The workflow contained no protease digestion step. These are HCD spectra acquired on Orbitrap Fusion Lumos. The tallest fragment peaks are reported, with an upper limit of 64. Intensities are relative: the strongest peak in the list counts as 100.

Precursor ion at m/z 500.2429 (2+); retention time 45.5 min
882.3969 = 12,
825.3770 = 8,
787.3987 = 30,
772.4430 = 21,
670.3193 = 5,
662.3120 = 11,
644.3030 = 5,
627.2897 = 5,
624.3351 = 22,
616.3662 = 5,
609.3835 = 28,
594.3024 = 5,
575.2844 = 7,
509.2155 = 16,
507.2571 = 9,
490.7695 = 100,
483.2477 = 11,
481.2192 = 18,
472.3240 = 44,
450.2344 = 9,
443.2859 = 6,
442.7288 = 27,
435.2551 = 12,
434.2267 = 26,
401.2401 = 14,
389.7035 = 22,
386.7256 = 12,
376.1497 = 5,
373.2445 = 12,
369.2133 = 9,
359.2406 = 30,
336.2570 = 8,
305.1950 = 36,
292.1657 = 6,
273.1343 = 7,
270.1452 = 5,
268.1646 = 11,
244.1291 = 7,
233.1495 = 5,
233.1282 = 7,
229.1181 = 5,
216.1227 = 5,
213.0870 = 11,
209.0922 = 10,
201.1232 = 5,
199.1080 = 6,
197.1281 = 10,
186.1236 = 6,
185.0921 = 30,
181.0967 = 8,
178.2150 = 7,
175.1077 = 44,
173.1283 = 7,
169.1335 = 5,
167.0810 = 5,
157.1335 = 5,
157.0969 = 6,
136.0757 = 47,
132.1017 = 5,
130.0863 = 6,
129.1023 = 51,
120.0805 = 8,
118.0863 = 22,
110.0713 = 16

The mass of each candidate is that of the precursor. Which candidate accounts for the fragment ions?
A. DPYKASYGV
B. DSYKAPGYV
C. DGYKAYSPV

Option: A; peptide: DPYKASYGV.

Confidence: 0.99
Peak annotations: 118.09 -> y1, 136.08 -> imm. Y, 157.10 -> y2-H2O, 175.11 -> y2, 185.09 -> a2, 213.09 -> b2, 376.15 -> b3, 442.73 -> y8²⁺, 450.23 -> internal YKAS, 575.28 -> b5, 624.34 -> y6, 644.30 -> b6-H2O, 662.31 -> b6, 787.40 -> y7, 825.38 -> b7, 882.40 -> b8